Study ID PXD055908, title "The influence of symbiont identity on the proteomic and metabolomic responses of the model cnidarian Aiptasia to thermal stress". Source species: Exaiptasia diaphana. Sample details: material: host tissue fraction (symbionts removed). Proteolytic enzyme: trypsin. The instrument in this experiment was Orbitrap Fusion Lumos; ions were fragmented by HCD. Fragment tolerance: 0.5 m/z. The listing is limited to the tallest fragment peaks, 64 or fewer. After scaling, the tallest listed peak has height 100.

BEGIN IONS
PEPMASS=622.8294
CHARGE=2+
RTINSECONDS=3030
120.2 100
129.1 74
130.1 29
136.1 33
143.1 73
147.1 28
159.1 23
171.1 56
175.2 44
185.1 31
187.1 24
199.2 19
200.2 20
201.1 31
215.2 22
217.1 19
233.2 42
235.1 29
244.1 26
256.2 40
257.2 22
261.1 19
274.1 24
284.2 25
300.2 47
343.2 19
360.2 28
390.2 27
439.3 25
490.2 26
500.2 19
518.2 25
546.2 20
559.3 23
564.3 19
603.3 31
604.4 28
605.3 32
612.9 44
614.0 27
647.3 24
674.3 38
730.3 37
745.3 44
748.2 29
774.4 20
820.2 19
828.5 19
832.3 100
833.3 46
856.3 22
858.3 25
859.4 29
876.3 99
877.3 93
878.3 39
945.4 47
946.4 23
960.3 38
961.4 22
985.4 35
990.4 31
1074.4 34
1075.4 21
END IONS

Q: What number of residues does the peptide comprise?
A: Its length is 12 residues.

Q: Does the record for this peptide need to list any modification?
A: No, none to report.

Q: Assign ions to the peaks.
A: [(143.1, "a2"), (171.1, "b2"), (175.2, "y1"), (300.2, "b3"), (490.2, "y4"), (500.2, "b5"), (603.3, "y5"), (674.3, "y6"), (745.3, "y7"), (832.3, "y8"), (833.3, "y8+i"), (945.4, "y9"), (946.4, "y9+i"), (1074.4, "y10"), (1075.4, "y10+i")]

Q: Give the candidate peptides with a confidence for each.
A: VAELSAALAEDR (prob. 0.99)